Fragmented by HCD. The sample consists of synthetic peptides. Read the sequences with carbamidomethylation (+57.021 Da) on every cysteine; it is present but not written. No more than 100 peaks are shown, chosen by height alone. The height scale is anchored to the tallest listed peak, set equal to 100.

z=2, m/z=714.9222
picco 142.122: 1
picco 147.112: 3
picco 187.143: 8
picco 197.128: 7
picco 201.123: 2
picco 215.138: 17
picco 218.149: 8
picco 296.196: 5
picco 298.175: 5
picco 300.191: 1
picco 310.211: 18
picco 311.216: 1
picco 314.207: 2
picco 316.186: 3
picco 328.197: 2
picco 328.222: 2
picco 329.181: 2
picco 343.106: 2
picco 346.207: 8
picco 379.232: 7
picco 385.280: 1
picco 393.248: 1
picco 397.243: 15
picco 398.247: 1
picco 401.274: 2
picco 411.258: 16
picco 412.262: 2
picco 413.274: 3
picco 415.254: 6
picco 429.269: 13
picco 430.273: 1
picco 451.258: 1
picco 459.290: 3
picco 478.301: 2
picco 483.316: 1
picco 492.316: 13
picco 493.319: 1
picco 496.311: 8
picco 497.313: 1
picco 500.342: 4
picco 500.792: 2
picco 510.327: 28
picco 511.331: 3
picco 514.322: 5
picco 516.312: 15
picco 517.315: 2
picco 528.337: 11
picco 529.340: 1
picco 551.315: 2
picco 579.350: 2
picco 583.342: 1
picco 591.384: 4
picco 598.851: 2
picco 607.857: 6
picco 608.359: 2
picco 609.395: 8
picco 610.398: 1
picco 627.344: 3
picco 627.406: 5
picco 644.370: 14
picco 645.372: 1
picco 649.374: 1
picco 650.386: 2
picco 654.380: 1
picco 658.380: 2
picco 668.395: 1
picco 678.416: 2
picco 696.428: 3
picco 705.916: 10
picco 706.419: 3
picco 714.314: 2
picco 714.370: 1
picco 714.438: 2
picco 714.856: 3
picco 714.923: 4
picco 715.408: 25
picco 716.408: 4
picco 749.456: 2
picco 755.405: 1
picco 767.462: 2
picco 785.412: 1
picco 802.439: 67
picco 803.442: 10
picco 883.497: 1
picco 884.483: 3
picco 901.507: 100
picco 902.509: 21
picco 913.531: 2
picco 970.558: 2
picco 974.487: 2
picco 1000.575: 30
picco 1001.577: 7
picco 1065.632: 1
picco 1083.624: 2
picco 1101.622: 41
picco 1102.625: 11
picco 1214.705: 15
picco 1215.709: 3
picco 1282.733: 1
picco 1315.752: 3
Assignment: ITITVVSAQGLQAK (confident)
Modifications: none; Calculated mass: 1427.8348 Da; Intensity explained: 84%; Backbone bonds with an ion: 12 of 13; Measured neutral mass: 1427.830 Da
Assignments: y1 147.112, y2 218.149, y3 346.207, y4 459.290, y5 516.312, y6 644.370, y8 802.439, y9 901.507, y9++ 451.258, y10 1000.575, y10++ 500.792, y11 1101.622, y11++ 551.315, y12 1214.705, y12++ 607.857, y13 1315.752, y13++ 658.380, b2 215.138, b3 328.222, b4 429.269, b5 528.337, b6 627.406, b9 913.531, b10 970.558, b13 1282.733, y2-NH3 201.123, y3-H2O 328.197, y3-NH3 329.181, y6-NH3 627.344, y8-NH3 785.412, y9-H2O 883.497, y9-NH3 884.483, y12-H2O++ 598.851, y13-H2O++ 649.374, b2-H2O 197.128, b3-H2O 310.211, b4-H2O 411.258, b5-H2O 510.327, b6-H2O 609.395, b7-H2O 696.428, b8-H2O 767.462, b11-H2O 1065.632, a2 187.143, a4 401.274, a5 500.342, p-H2O++ 705.916, p++ 714.923, internal ITV-H2O 296.196, internal TIT-H2O 298.175, internal TVV 300.191, internal ITV 314.207, internal TIT 316.186, internal ITVV 413.274, internal TITV 415.254, b3-H2O M+1 311.216, b4-H2O M+1 412.262, b4 M+1 430.273, b5-H2O M+1 511.331, y5 M+1 517.315, b5 M+1 529.340, y12++ M+1 608.359, b6-H2O M+1 610.398, y6 M+1 645.372, p-H2O++ M+1 706.419, y8 M+1 803.442, y9 M+1 902.509, y10 M+1 1001.577, y11 M+1 1102.625, y12 M+1 1215.709